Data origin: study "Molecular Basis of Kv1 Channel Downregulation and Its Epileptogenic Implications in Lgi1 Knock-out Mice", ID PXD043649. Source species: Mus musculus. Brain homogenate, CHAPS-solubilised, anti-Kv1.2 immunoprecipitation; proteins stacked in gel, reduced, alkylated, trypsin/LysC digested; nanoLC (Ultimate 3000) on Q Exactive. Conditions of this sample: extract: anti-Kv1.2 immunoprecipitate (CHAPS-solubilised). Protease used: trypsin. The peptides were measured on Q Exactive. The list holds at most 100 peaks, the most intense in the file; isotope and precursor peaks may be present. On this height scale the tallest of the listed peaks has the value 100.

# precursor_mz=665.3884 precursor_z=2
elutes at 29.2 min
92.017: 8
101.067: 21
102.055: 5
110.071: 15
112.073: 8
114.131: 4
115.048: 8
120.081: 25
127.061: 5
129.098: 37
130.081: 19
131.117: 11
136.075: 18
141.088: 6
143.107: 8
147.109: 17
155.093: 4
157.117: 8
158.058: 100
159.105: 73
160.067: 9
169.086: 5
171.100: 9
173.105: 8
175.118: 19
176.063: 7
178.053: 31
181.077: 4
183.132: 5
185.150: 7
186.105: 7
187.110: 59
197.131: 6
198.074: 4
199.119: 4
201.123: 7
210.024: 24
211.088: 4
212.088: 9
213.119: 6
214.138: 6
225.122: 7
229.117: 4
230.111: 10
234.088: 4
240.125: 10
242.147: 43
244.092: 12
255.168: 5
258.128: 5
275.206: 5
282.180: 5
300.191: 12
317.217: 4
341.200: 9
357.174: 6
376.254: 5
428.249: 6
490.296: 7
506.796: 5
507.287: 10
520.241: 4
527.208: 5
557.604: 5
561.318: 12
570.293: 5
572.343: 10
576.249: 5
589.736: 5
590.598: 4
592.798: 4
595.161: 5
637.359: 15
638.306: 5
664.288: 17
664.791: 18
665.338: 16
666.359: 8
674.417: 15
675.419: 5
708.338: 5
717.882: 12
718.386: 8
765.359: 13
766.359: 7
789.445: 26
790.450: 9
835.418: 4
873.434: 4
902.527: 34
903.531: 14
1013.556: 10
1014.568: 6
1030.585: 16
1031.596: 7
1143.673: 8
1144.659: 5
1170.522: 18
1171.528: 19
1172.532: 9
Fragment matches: 275.206 -> y2 +KK, 376.254 -> y3 +T, 490.296 -> y4 +N, 674.417 -> y6 +LA, 789.445 -> y7 +D, 902.527 -> y8 +L, 1030.585 -> y9 +Q, 1143.673 -> y10 +I, 572.343 -> y10++, 187.110 -> b2 +SV, 300.191 -> b3 +I, 428.249 -> b4 +Q, 1013.556 -> y9-NH3, 506.796 -> y9-H2O++, 507.287 -> y9-NH3++, 282.180 -> b3-H2O, 357.174 -> internal-QLD, 675.419 -> y6 isotope, 790.450 -> y7 isotope, 903.531 -> y8 isotope, 1014.568 -> y9-NH3 isotope, 1031.596 -> y9 isotope
Proposed peptide: SVIQLDLANTKK, probability 0.99
PTMs: none | Mass error: -3.1 ppm | Intensity explained: 23% | Taxon: Mus musculus | Observed mass: 1328.762 Da | Stretches of unproven order: S1-V2, L7-A8